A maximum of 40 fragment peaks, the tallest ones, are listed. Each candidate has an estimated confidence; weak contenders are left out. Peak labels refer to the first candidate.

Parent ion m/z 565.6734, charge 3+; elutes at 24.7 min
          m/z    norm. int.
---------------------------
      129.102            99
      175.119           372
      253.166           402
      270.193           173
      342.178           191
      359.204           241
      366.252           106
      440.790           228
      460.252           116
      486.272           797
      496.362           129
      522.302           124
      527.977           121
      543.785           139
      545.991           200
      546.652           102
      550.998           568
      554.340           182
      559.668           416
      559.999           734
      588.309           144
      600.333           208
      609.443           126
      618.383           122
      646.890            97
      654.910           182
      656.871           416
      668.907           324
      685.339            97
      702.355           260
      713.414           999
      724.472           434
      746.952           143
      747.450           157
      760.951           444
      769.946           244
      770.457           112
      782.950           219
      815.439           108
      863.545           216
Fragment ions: 175.12 y1 +R; 359.20 y3 +PS; 460.25 y4 +T; 588.31 y5 +Q; 702.36 y6 +N; 815.44 y7 +I; 486.27 y8++ +R; 543.79 y9++ +D; 600.33 y10++ +I; 656.87 y11++ +L; 713.41 y12++ +L; 527.98 y13+++ +R; 270.19 b2 +LR; 496.36 b4 +LL; 609.44 b5 +I; 724.47 b6 +D; 440.79 b7++ +R; 618.38 b10++ +INQ; 668.91 b11++ +T; 760.95 b13++ +PS; 342.18 y3-NH3; 782.95 y13-NH3++; 253.17 b2-NH3; 366.25 b3-NH3; 863.55 b7-NH3; 559.67 parent-H2O+++; 560.00 parent-NH3+++
Peptide call: LRLLIDRINQTPSR
Assignment confidence: firm
Monoisotopic mass: 1693.9951 Da | Precursor mass error: +1.9 ppm | Explained intensity: 78% | Bond coverage: 12 of 13 | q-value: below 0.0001 | From protein: AMP nucleosidase (Amuc_1504, B2UL52) | Species: Akkermansia muciniphila | Observed mass: 1693.998 Da | Residues the ladder does not order: P12-S13

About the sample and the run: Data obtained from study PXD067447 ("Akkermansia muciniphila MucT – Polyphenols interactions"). Sample: Akkermansia muciniphila ATCC BAA-835. Experimental condition: strain: MucT (ATCC BAA-835); material: cells; medium: basal medium; treatment: vehicle control; time: 21 h. Digestion: trypsin. Setup: Orbitrap Exploris 480, HCD.